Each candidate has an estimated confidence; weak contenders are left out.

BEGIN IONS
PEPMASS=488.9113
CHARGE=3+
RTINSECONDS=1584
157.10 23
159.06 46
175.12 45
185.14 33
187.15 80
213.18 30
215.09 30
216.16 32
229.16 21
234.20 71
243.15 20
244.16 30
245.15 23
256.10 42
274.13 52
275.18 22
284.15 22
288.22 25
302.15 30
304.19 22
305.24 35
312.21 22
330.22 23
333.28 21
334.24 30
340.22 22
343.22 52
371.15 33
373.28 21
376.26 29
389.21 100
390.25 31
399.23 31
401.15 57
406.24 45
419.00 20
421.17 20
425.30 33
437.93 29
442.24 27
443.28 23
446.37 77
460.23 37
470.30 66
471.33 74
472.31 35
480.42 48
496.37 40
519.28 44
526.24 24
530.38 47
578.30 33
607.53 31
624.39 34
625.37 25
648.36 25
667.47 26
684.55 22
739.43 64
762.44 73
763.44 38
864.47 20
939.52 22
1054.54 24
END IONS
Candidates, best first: {"PGANADSLDQAHLR": 0.99}
Calculated mass: 1463.7117 Da; Error: +0.3 ppm
Peak assignments: 157.10 y1-H2O, 175.12 y1, 288.22 y2, 312.21 a4, 340.22 b4, 376.26 y10 3+, 421.17 b9 2+, 425.30 y3, 437.93 y12 3+, 470.30 y8 2+, 496.37 y4, 526.24 b6, 624.39 y5, 684.55 y13 2+, 739.43 y6, 939.52 y8, 1054.54 y9

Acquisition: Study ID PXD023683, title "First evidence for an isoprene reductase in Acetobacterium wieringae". Recorded for this sample: organism: enrichment culture (Acetobacterium wieringae and Comamonas sp.); material: cells; medium: H2/bicarbonate minimal medium; treatment: isoprene; time: 10 days. Protease used: trypsin. Instrument = Orbitrap Fusion Lumos; fragmentation = HCD. Fragments were measured at unit resolution, so match them within 0.5 m/z.